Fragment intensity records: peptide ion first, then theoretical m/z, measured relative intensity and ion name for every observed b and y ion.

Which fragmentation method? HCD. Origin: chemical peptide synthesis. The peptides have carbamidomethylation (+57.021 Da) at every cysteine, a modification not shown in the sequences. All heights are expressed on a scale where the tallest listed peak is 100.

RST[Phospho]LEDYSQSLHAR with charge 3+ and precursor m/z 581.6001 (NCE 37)
    "175.119","45" "y_1"
    "192.111","16" "y_3++"
    "244.140","27" "b_2"
    "246.156","37" "y_2"
    "292.169","6" "y_5++"
    "383.215","52" "y_3"
    "496.299","32" "y_4"
    "538.238","7" "b_4"
    "583.331","100" "y_5"
    "667.281","24" "b_5"
    "711.390","53" "y_6"
    "782.308","67" "b_6"
    "798.422","59" "y_7"
    "961.485","20" "y_8"
    "1076.512","9" "y_9"

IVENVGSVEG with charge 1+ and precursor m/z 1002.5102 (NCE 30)
    "213.160","54" "b_2"
    "342.202","25" "b_3"
    "456.245","100" "b_4"
    "547.272","15" "y_6"
    "555.314","74" "b_5"
    "612.335","12" "b_6"
    "699.367","19" "b_7"
    "798.436","12" "b_8"

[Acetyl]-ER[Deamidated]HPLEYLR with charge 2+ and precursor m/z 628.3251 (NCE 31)
    "175.119","10" "y_1"
    "288.203","4" "y_2"
    "395.727","7" "y_6++"
    "451.266","4" "y_3"
    "464.256","46" "y_7++"
    "466.204","5" "b_3"
    "542.799","5" "y_8++"
    "580.309","3" "y_4"
    "676.341","2" "b_5"
    "693.393","6" "y_5"
    "790.446","100" "y_6"
    "805.384","1" "b_6"
    "927.505","29" "y_7"